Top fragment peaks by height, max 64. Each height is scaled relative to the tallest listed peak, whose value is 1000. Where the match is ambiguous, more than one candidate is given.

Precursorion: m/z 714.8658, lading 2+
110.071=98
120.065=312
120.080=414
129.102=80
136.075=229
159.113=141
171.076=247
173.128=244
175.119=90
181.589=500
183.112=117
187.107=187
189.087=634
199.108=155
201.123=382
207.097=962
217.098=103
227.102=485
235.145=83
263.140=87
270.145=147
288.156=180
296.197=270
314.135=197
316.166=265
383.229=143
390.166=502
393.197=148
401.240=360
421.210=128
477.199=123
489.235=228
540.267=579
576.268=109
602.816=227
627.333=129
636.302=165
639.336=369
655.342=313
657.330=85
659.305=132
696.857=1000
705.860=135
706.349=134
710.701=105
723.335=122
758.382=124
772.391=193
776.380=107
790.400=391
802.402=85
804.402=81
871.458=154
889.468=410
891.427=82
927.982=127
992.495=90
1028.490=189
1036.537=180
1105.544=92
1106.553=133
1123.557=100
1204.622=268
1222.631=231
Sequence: ISLSPEYVFSVST, probability 0.99
PTMs: none; Bonds covered: 9 of 12; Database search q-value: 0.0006; Protein: Collagen alpha-3(VI) chain (COL6A3, P12111); Termini: one end was not made by the enzyme; Residues whose order the peaks leave open: I1-S2, L3-S4, P5-E6
Peak labels: y1 = 120.065, y2 = 207.097, y4 = 393.197, y5 = 540.267, y6 = 639.336, y7 = 802.402, y9 = 1028.490, b2 = 201.123, b4 = 401.240, b6 = 627.333, b7 = 790.400, b8 = 889.468, b9 = 1036.537, b10 = 1123.557, b11 = 1222.631, y2-18 = 189.087, y3-18 = 288.156, b2-18 = 183.112, b3-18 = 296.197, b4-18 = 383.229, b7-18 = 772.391, b8-18 = 871.458, b10-18 = 1105.544, b11-18 = 1204.622, a2 = 173.128, precursor-18^2 = 705.860, precursor-17^2 = 706.349, SV-28 internal = 159.113, SV internal = 187.107, PE-28 internal = 199.108, PE internal = 227.102, YV-28 internal = 235.145, YV internal = 263.140, SPE internal = 314.135, PEY internal = 390.166, FSVS internal = 421.210, SPEY internal = 477.199, PEYV internal = 489.235, PEYVF internal = 636.302, PEYVFS internal = 723.335, imm F = 120.080, imm Y = 136.075

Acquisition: The analysed material came from Homo sapiens. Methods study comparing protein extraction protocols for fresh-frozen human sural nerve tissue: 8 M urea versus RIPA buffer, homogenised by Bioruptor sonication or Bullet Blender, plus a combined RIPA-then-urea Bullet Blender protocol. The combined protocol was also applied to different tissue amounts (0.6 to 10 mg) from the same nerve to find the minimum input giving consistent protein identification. Sample details: material: sural nerve tissue, fresh frozen; extract: RIPA buffer then 8 M urea, Bullet Blender; dose: 4700 µg tissue. The digestion used trypsin. Fragment spectra were generated by HCD and measured on Orbitrap Eclipse.